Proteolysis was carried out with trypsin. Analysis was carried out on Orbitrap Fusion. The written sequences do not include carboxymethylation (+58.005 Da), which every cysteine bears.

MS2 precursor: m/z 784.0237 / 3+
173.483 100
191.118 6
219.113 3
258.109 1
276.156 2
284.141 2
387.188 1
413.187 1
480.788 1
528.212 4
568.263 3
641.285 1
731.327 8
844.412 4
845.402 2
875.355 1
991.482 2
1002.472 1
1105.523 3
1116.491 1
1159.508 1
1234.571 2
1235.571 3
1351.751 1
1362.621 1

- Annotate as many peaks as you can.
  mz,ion
276.156,y2
568.263,y4
731.327,y5
844.412,y6
991.482,y7
1105.523,y8
1234.571,y9
1362.621,y10
219.113,b2
875.355,b7
1116.491,b9
387.188,y3-H2O
191.118,a2
528.212,int PWED
1235.571,y9 13C

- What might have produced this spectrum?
  AFEPWEDIQENFLYYEEK
Assignment confidence: firm

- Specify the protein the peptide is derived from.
  mRNA(cytosine(6666)) deaminase (APOBEC2, A0A8D0XF77), residues 201 to 218 (not unique: other genes encoding it, 3).